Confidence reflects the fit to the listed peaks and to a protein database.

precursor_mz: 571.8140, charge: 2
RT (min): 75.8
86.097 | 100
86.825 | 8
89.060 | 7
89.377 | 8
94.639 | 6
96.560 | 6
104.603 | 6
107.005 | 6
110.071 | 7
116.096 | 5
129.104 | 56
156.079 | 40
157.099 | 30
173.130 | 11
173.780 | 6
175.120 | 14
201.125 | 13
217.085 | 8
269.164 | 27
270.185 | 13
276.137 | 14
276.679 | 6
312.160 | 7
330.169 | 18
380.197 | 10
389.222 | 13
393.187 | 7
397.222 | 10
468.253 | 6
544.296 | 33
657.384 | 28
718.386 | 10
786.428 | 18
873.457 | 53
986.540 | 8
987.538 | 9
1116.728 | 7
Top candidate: GVLSELFQLH, probability 99%
PTMs: none | Molecular formula: C53H83N13O15 | Monoisotopic mass: 1141.6132 Da | Matched intensity: 84% | Backbone bonds with an ion: 8 of 9 | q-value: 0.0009 | Observed mass: 1141.613 Da | Peptide ends: one end was not made by the enzyme | Order not shown by the fragments: G1-V2
Fragment matches:
imm. L/I: 86.097
imm. H: 110.071
a2: 129.104
y1: 156.079
b2: 157.099
int LS-CO: 173.130
int LS: 201.125
int SE: 217.085
y2: 269.164
b3: 270.185
int FQ: 276.137
int LSE-H2O: 312.160
int LSE: 330.169
y3-NH3: 380.197
int LFQ: 389.222
y3: 397.222
b5-H2O: 468.253
y4: 544.296
y5: 657.384
y6: 786.428
y7: 873.457
y8: 986.540
y8+i: 987.538

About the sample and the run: Organism(s): Arabidopsis thaliana. Sample conditions: material: seedlings; time: 1 week old; genotype: wild type; treatment: GFP-Trap pull-down; extract: GFP-Trap immunoprecipitate, on-bead digest. Digestion protease: trypsin. MS instrument: Orbitrap Eclipse | fragmentation: HCD.